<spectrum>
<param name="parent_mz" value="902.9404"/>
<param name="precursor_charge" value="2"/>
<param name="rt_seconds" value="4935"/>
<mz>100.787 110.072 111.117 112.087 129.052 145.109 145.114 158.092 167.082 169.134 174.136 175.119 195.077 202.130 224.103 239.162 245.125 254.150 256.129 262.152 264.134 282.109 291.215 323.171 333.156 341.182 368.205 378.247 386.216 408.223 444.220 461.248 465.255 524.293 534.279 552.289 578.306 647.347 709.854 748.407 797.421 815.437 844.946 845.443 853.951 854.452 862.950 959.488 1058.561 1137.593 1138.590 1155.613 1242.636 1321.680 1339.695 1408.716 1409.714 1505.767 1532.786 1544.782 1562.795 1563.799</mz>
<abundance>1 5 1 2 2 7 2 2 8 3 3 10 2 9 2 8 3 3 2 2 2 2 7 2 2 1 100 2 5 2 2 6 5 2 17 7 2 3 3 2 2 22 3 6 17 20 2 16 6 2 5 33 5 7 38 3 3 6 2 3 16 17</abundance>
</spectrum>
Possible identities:
1. [+144.1021]-GPS[+79.9663]PSPVGSPASVAQSR | 98%
Calculated monoisotopic mass: 1803.8638 Da; Matched intensity: 75%; Source protein: AT-rich interactive domain-containing protein 1A (Arid1a, A2BH40); Protein positions: 695-711; Precursor neutral mass: 1803.866 Da
Fragment ions: 368.205 b3-H3PO4, 1339.695 y14, 1155.613 y12, 815.437 y8, 854.452 p-H3PO4 2+ isotope, 853.951 p-H3PO4 2+, 959.488 y10, 175.119 y1, 202.130 b1, 1321.680 y14-H2O, 145.109 whole tag, 552.289 b5-H3PO4, 1505.767 y16-H3PO4, 461.248 y4, 1058.561 y11, 1242.636 y13, 1138.590 y12-NH3, 465.255 b4-H3PO4, 1409.714 y15-H3PO4 isotope, 1408.716 y15-H3PO4, 647.347 y6, 174.136 a1, 254.150 internal-PVG, 245.125 y2-NH3, 1532.786 b16-H3PO4, 748.407 b7-H3PO4, 158.092 y1-NH3, 578.306 y12 2+, 1137.593 y12-H2O, 256.129 internal-SPA, 112.087 Imm-R-NH3, 797.421 y8-H2O, 408.223 y8 2+, 444.220 y4-NH3, 262.152 y2, 341.182 internal-SPVG

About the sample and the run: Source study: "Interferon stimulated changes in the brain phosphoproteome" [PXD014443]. The biological source of the sample is Mus musculus. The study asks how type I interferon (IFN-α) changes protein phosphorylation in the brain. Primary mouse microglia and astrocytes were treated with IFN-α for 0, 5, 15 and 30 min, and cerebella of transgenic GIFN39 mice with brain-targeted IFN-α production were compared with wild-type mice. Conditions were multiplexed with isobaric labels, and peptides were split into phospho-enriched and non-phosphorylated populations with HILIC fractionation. Recorded for this sample: material: primary astrocytes; extract: singly phosphorylated peptides; fraction: 2. Proteolysis: trypsin. What were the spectra measured on? Q Exactive.